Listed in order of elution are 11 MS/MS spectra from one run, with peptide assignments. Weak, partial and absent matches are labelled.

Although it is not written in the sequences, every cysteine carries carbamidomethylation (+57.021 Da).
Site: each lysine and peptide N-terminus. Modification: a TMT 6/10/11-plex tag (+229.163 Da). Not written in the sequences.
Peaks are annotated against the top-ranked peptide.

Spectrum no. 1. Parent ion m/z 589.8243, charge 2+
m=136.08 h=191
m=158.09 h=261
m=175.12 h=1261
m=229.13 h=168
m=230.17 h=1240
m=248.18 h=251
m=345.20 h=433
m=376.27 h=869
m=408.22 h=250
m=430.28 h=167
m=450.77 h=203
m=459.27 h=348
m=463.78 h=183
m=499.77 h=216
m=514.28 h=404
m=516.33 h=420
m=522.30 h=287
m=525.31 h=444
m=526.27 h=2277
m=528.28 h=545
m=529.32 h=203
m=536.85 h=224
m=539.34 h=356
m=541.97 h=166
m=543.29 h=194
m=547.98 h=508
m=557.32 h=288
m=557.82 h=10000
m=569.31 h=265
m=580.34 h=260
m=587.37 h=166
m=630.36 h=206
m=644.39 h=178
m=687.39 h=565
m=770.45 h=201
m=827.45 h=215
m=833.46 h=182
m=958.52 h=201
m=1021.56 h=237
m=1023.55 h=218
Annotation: 175.12 -> y1 | 345.20 -> b1 | 529.32 -> b3 | 630.36 -> b4 | 158.09 -> y1-NH3 | 770.45 -> y7-CH4SO | 827.45 -> b6-CH4SO | 430.28 -> a2 | 557.82 -> prec-CH4SO^2 | 230.17 -> whole tag
Putative IDs:
1) DLATM[Oxidation]NLR - very likely, 90%

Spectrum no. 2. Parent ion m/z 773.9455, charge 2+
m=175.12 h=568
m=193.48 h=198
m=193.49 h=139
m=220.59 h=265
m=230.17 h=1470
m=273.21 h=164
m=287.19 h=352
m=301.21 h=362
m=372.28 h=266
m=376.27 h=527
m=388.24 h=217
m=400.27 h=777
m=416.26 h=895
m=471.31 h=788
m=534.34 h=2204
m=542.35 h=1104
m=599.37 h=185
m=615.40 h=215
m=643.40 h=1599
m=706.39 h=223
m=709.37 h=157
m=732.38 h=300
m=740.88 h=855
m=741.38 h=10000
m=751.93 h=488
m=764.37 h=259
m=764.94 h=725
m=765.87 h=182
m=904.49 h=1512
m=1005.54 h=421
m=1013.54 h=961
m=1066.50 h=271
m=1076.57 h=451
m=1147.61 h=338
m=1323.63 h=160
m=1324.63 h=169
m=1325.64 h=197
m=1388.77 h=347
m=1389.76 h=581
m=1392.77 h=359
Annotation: 376.27 -> y1 | 534.34 -> y3 | 706.39 -> y5 | 904.49 -> y7 | 1005.54 -> y8 | 1076.57 -> y9 | 1147.61 -> y10 | 287.19 -> b1 | 400.27 -> b2 | 471.31 -> b3 | 542.35 -> b4 | 643.40 -> b5 | 1013.54 -> b9 | 372.28 -> a2 | 615.40 -> a5 | 764.94 -> prec-H2O^2 | 230.17 -> whole tag
Putative IDs:
1) GLAATPTGDGTK - near certain, 99%

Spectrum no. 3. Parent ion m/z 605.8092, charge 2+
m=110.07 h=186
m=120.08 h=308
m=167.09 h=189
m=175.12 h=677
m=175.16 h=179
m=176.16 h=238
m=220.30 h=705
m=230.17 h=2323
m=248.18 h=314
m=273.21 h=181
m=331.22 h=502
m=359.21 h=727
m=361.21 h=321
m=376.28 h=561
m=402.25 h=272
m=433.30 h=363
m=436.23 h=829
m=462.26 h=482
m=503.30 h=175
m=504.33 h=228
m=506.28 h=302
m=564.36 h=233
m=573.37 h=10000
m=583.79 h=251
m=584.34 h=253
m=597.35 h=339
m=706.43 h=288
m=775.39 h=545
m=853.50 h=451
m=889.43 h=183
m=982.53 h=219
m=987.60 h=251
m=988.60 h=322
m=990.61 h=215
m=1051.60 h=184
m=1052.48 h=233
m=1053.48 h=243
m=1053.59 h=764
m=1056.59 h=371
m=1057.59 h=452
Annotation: 175.12 -> y1 | 436.23 -> y3 | 361.21 -> b1 | 462.26 -> b2 | 775.39 -> b5 | 889.43 -> b6 | 120.08 -> imm(F) | 230.17 -> whole tag
Putative IDs:
1) MTPTDNFR - very likely, 90%

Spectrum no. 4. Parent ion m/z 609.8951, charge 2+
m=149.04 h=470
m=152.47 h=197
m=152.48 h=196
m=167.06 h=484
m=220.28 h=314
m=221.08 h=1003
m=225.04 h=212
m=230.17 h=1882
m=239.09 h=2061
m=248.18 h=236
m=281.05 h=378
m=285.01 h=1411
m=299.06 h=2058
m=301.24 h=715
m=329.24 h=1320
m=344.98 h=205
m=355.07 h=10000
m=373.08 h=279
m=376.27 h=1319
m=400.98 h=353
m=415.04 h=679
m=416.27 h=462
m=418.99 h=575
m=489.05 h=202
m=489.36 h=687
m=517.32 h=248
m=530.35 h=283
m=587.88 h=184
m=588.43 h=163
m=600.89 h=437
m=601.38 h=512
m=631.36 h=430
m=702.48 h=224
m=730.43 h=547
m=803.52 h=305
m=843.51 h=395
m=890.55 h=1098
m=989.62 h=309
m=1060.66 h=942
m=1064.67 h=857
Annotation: 376.27 -> y1 | 489.36 -> y2 | 588.43 -> y3 | 803.52 -> y5 | 890.55 -> y6 | 329.24 -> b1 | 416.27 -> b2 | 517.32 -> b3 | 631.36 -> b4 | 730.43 -> b5 | 843.51 -> b6 | 301.24 -> a1 | 600.89 -> prec-H2O^2 | 601.38 -> prec-NH3^2 | 230.17 -> whole tag
Putative IDs:
1) VSTNVLK - near certain, 99%

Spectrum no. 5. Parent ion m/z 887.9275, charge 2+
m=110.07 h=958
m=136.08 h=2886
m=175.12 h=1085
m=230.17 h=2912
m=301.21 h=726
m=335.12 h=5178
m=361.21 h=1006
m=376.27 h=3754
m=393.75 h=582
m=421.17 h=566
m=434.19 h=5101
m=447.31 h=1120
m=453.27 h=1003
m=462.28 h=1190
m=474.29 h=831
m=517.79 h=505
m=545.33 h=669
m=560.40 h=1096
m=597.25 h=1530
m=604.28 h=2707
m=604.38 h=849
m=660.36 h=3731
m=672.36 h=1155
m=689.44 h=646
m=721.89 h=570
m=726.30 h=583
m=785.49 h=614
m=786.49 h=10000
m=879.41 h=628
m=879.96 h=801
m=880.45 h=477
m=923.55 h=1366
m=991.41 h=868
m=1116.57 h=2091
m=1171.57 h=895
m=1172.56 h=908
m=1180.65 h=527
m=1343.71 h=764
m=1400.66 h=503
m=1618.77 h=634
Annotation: 175.12 -> y1 | 604.28 -> y4 | 301.21 -> b1 | 1171.57 -> b8 | 879.41 -> prec-NH3^2 | 110.07 -> imm(H) | 136.08 -> imm(Y) | 230.17 -> whole tag | 1172.56 -> b8 13C
Putative IDs:
1) ATFTMQFDHYER - very likely, 90%

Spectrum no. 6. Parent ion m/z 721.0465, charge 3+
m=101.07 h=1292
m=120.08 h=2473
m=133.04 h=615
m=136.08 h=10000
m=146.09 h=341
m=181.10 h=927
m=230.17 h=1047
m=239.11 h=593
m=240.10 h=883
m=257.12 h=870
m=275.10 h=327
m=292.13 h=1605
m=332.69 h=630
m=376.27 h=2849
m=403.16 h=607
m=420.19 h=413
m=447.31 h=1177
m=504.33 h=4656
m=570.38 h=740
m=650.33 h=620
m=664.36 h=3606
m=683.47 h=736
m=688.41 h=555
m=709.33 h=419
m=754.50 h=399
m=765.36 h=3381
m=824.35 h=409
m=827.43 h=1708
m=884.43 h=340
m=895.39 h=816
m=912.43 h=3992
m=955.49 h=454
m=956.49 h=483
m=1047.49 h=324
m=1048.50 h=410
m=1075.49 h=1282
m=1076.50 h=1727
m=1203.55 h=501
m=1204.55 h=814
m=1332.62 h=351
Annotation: 709.33 -> y6 | 824.35 -> y7 | 895.39 -> y8 | 570.38 -> b4 | 683.47 -> b5 | 754.50 -> b6 | 136.08 -> imm(Y) | 230.17 -> whole tag
Putative IDs:
1) GIGIIAGNGGNIADYEGANR - very likely, 90%
Probably co-isolated: GFTDDFYQQYCGAK, charge 3, m/z 720.02; its peaks: 376.27 -> y1 | 447.31 -> y2 | 504.33 -> y3 | 650.33 -> b4 | 664.36 -> y4 | 765.36 -> b5 | 827.43 -> y5 | 912.43 -> b6 | 955.49 -> y6 | 1075.49 -> b7 | 1203.55 -> b8

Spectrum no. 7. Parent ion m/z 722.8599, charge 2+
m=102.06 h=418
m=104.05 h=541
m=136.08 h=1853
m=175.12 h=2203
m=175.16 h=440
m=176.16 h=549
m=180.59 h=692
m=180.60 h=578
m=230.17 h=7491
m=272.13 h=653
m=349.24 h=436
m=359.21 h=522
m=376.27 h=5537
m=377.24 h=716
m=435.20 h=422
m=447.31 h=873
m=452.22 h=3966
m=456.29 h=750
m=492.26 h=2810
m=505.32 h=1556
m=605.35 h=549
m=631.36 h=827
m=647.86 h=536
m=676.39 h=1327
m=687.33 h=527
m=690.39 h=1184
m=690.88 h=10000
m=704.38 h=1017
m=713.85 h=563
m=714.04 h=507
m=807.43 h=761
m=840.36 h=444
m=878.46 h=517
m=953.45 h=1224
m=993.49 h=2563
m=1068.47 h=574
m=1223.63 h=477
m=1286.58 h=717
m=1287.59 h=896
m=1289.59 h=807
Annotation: 175.12 -> y1 | 452.22 -> y3 | 840.36 -> y7 | 953.45 -> y8 | 1068.47 -> y9 | 377.24 -> b1 | 492.26 -> b2 | 605.35 -> b3 | 676.39 -> b4 | 807.43 -> b5 | 878.46 -> b6 | 993.49 -> b7 | 272.13 -> y2-NH3 | 435.20 -> y3-NH3 | 349.24 -> a1 | 713.85 -> prec-H2O^2 | 104.05 -> imm(M) | 136.08 -> imm(Y) | 230.17 -> whole tag
Putative IDs:
1) FDLAMADYNR - near certain, 99%

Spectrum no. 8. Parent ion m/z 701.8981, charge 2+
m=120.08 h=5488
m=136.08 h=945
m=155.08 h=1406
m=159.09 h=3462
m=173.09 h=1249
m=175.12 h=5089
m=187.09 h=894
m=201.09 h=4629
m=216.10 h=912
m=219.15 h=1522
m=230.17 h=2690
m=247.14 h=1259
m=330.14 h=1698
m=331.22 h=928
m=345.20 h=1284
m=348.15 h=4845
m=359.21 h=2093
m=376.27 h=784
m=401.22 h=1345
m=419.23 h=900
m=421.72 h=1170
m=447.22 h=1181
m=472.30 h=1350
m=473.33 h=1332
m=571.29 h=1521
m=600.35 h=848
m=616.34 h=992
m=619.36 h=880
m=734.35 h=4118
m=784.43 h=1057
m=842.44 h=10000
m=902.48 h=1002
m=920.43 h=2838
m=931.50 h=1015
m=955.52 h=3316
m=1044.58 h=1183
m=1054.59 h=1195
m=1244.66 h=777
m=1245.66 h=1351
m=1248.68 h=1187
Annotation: 175.12 -> y1 | 784.43 -> y8 | 931.50 -> y9 | 1044.58 -> y10 | 359.21 -> b1 | 472.30 -> b2 | 619.36 -> b3 | 902.48 -> b6 | 331.22 -> a1 | 120.08 -> imm(F) | 230.17 -> whole tag
Putative IDs:
1) ELFGPEVIGGR - near certain, 99%

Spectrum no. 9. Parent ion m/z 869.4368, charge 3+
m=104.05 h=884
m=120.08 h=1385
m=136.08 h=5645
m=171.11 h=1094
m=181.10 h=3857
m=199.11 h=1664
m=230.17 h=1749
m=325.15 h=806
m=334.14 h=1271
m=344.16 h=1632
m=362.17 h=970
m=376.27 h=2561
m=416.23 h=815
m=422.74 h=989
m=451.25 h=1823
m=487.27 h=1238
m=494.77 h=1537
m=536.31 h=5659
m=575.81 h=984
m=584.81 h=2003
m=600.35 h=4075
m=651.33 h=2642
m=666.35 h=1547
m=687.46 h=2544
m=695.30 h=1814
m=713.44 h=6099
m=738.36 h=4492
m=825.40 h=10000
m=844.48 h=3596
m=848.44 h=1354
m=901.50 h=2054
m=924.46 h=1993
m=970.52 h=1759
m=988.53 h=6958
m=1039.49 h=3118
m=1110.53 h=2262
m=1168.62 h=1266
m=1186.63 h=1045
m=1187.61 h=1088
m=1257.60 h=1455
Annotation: 376.27 -> y1 | 536.31 -> y2 | 651.33 -> y3 | 738.36 -> y4 | 825.40 -> y5 | 924.46 -> y6 | 1039.49 -> y7 | 1110.53 -> y8 | 1257.60 -> y9 | 416.23 -> b2 | 487.27 -> b3 | 600.35 -> b4 | 713.44 -> b5 | 844.48 -> b6 | 901.50 -> b7 | 988.53 -> b8 | 1186.63 -> b10 | 970.52 -> b8-H2O | 1168.62 -> b10-H2O | 171.11 -> PT-CO internal | 181.10 -> PT-H2O internal | 199.11 -> PT internal | 334.14 -> FAD internal | 344.16 -> PTY-H2O internal | 362.17 -> PTY internal | 695.30 -> PTYFAD internal | 104.05 -> imm(M) | 120.08 -> imm(F) | 136.08 -> imm(Y) | 230.17 -> whole tag
Putative IDs:
1) ADAIIMGSPTYFADVSSDCK - near certain, 99%

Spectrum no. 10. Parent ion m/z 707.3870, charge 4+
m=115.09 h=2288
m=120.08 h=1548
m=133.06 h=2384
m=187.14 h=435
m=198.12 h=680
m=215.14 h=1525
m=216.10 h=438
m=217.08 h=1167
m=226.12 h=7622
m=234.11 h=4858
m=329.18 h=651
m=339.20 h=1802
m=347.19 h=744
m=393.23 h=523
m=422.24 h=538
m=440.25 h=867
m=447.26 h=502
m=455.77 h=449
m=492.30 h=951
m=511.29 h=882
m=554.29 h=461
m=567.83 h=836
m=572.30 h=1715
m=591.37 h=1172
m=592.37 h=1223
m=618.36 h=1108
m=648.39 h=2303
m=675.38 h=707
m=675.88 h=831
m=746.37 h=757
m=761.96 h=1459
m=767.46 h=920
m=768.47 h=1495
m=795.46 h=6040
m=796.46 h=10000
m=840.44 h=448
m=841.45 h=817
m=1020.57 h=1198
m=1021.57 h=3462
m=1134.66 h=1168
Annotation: 761.96 -> y12^2 | 746.37 -> b4 | 841.45 -> b5-H2O
Putative IDs:
1) CEQVLANMEPDLLVAVERPGK - toss-up, 60%

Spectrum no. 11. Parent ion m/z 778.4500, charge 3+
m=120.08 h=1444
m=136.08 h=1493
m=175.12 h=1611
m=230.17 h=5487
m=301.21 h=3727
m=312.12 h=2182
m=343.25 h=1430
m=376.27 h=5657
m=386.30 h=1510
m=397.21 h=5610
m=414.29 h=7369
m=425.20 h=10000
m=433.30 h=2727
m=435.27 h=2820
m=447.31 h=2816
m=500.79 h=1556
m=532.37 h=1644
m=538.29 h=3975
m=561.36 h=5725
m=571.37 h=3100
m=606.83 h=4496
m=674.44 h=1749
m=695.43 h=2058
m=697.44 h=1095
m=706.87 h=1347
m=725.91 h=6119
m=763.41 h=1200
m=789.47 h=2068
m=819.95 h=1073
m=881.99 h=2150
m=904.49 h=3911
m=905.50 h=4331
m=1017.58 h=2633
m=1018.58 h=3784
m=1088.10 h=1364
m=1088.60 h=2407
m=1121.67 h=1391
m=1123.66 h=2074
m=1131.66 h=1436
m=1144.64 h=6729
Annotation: 376.27 -> y1 | 433.30 -> y2 | 532.37 -> y3 | 695.43 -> y4 | 1121.67 -> y8 | 881.99 -> y13^2 | 343.25 -> b1 | 571.37 -> b3 | 500.79 -> b6^2 | 606.83 -> b8^2 | 706.87 -> b10^2 | 763.41 -> b11^2 | 819.95 -> b12^2 | 136.08 -> imm(Y) | 230.17 -> whole tag
Putative IDs:
1) LLDLCRPDAEILYVGK - near certain, 99%

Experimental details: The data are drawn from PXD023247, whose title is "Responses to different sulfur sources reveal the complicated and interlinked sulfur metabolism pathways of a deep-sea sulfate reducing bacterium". The biological material was derived from Oceanidesulfovibrio marinus. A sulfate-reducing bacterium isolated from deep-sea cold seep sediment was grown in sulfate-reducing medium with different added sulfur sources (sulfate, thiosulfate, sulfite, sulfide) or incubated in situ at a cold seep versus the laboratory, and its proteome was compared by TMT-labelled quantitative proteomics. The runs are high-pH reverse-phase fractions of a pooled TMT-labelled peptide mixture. Conditions of this sample: run type: fraction series; strain: CS1; material: cells. Enzymatic digestion was performed using trypsin. Instrument: Q Exactive Plus, HCD.